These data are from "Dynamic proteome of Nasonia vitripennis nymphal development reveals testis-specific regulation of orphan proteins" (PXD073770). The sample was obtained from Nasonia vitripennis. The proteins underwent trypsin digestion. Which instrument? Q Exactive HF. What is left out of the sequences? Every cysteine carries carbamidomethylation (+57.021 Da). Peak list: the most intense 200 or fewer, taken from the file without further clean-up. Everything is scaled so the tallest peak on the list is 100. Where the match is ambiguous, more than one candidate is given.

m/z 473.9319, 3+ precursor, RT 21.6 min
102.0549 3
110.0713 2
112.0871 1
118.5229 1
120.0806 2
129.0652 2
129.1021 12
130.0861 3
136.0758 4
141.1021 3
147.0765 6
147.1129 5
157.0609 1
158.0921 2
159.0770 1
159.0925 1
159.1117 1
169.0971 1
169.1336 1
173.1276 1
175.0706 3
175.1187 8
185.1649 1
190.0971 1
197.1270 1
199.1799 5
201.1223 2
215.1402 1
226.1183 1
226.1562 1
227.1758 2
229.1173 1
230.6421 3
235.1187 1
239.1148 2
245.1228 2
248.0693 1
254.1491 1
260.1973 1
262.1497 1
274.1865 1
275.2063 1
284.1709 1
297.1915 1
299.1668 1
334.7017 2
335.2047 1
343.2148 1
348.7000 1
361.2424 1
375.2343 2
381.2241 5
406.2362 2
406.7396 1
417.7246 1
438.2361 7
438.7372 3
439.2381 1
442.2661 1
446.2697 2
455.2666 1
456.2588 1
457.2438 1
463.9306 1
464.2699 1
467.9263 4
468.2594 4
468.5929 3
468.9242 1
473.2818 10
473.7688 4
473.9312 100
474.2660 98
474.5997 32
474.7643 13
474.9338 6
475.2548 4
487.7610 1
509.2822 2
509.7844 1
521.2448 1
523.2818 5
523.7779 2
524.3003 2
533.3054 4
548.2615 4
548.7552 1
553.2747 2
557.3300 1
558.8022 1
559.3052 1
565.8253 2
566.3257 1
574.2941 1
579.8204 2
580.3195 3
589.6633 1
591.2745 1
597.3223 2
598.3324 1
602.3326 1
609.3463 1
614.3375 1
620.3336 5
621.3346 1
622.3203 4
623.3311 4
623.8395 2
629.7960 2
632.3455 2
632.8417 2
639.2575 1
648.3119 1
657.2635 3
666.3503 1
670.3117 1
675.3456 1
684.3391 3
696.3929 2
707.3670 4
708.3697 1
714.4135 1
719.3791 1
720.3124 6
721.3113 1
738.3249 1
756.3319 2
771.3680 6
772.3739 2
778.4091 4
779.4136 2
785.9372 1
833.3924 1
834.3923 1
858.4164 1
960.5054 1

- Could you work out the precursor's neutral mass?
  The expression (m/z − 1.00728) × 3 evaluates to 1418.774 Da.

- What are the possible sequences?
  FRRPGVSSSAISR
Certainty: near certain

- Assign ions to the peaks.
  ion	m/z
immonium R-NH3	112.0871
immonium F	120.0806
y(1)-NH3	158.0921
y(1)	175.1187
b(3)++	230.6421
y(2)-NH3	245.1228
PGV internal	254.1491
y(2)	262.1497
b(5)-NH3++	299.1668
b(6)-NH3++	348.7000
y(3)	375.2343
b(3)-H2O	442.2661
y(4)	446.2697
precursor-H2O+++	467.9263
precursor-NH3+++	468.2594
precursor-NH3+++ M+1	468.5929
precursor-NH3+++ M+2	468.9242
precursor+++	473.9312
precursor+++ M+1	474.2660
precursor+++ M+2	474.5997
precursor+++ M+3	474.9338
b(9)++	487.7610
b(10)++	523.2818
y(5)	533.3054
b(4)	557.3300
y(11)++	558.8022
y(11)++ M+1	559.3052
b(11)++	579.8204
b(11)++ M+1	580.3195
b(5)-NH3	597.3223
y(6)-H2O	602.3326
b(12)-H2O++	614.3375
y(6)	620.3336
y(6) M+1	621.3346
b(12)++	623.3311
b(6)-NH3	696.3929
y(7)	707.3670
y(7) M+1	708.3697
y(10)	960.5054

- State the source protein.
  Mucin-5AC (A0A7M7G106), residues 600 to 612 (not unique: other genes encoding it, 1).

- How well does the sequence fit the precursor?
  m/z (calc) = 473.9320; error = -0.3 ppm.